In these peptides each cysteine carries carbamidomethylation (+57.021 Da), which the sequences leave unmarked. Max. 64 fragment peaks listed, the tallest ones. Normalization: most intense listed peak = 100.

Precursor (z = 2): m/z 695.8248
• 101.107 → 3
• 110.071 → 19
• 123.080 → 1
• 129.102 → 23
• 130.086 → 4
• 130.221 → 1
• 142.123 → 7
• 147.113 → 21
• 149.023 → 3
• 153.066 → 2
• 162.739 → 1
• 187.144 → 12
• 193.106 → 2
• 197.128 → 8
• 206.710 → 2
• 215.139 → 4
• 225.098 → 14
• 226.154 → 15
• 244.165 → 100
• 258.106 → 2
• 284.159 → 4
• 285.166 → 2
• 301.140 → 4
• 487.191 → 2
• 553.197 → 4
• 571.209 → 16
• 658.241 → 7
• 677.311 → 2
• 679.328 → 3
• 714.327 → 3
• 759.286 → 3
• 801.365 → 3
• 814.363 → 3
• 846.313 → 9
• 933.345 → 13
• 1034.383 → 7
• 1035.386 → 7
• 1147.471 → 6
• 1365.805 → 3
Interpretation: ITSSTSHSSGSDPK
Probability correct: 90%
Other contenders: none in contention
Modified residues: none; Molecular formula: C55H91N17O25; Monoisotopic mass: 1389.6372 Da; Mass error: -1.5 ppm; Taxon: Schistosoma mansoni; Observed mass: 1389.635 Da; Residues whose order the peaks leave open: I1-T2, S3-S6, S9-D12
Explained peaks:
147.113 → y1
244.165 → y2
677.311 → y7
814.363 → y8
215.139 → b2
801.365 → b8
1147.471 → b12
129.102 → y1-H2O
130.086 → y1-NH3
226.154 → y2-H2O
197.128 → b2-H2O
284.159 → b3-H2O
187.144 → a2
225.098 → internal-SH
101.107 → imm(K)
110.071 → imm(H)

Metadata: The sample was obtained from Schistosoma mansoni. Recorded for this sample: material: male head; time: adult, 45 days after mouse infection; sex: male. The digest was prepared with trypsin.